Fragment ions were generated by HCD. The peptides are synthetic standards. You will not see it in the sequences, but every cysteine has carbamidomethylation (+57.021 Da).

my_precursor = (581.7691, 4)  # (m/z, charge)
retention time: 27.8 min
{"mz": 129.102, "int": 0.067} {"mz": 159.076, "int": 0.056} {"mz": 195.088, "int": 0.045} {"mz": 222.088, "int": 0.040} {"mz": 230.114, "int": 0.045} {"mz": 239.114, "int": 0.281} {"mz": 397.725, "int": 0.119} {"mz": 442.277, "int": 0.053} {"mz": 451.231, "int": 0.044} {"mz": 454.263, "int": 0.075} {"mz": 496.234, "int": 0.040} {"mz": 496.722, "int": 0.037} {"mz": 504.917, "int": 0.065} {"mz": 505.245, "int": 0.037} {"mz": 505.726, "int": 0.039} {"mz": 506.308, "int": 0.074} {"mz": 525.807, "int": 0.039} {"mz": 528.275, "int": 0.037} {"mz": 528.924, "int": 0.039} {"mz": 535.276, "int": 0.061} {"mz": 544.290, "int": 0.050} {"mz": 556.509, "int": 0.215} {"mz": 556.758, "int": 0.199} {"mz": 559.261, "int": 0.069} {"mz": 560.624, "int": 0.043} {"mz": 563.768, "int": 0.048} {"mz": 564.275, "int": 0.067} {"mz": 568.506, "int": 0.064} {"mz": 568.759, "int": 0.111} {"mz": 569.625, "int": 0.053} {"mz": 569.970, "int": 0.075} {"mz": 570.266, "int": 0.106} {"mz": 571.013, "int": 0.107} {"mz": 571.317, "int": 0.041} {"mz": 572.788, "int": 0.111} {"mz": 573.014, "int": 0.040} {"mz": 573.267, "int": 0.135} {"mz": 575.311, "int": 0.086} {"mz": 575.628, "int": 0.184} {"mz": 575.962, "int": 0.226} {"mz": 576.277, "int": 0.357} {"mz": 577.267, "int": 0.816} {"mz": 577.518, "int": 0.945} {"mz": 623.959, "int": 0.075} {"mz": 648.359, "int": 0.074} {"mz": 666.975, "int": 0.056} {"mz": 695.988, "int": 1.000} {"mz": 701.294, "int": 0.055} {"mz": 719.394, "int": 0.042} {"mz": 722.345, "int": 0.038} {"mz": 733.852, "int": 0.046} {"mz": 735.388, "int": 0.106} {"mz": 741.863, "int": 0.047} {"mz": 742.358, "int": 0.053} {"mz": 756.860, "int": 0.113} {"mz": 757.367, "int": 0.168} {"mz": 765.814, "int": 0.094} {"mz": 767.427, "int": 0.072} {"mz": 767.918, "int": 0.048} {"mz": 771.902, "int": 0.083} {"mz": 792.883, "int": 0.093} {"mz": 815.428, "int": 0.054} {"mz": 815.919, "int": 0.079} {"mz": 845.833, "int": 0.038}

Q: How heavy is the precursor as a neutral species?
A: The neutral mass is 2323.047 Da, from (m/z − 1.00728) × 4.

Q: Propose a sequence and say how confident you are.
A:
* THSEERPFQCEECKALFR: 99%

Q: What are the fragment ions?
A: {"b2": 239.114, "y6(2+)": 397.725, "y4": 506.308, "y17(4+)": 556.509, "b9(2+)": 556.758, "prec-H2O(4+)": 577.267, "prec-NH3(4+)": 577.518, "y14(3+)": 623.959, "y15(3+)": 666.975, "y16(3+)": 695.988, "b11(2+)": 701.294, "b12(2+)": 765.814, "b13(2+)": 845.833}